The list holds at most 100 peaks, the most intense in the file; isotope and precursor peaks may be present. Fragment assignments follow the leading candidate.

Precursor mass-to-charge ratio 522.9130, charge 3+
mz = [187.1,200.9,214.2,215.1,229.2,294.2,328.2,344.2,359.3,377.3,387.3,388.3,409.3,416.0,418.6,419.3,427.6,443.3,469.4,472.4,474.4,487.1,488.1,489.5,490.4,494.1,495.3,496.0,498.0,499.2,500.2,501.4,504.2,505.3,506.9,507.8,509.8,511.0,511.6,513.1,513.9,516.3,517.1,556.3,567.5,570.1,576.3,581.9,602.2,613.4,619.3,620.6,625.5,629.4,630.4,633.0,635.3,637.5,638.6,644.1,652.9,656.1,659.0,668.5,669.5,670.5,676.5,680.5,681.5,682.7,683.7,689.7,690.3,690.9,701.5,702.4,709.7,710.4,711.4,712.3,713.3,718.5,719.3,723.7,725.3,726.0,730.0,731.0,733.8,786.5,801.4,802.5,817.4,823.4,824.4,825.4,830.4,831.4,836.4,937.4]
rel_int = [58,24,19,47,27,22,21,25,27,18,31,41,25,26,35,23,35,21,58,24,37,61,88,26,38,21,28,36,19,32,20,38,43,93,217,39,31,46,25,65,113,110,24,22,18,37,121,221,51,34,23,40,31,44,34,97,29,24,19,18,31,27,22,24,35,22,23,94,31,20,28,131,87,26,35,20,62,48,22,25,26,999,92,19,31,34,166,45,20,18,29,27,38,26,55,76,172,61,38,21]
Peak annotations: y2+ 294.2; y6+ 836.4; y7+ 937.4; y9++ 576.3; y10++ 633.0; y11++ 690.3; y12++ 718.5
Proposed peptide: MGNIDVTFEEHFK 99%
Elemental formula: C70H103N17O22S | Theoretical neutral mass: 1565.7184 Da | Mass error: -0.8 ppm | Intensity explained: 25% | Bonds covered: 7 of 12 | Source protein: EF-hand domain-containing protein (A0A8W8MDN1) | Position in protein: 40-52 | Taxon: Magallana gigas | Residues the ladder does not order: D5-V6, F8-H11, F12-K13

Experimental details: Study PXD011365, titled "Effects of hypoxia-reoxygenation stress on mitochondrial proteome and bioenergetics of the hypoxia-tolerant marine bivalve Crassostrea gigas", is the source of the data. The sample material stems from Magallana gigas. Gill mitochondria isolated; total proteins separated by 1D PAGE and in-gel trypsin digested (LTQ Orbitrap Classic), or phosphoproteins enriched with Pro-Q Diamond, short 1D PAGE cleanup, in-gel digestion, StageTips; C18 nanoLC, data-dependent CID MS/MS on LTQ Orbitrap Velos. The sample was digested using trypsin. Fragment m/z values are accurate only to about 0.5.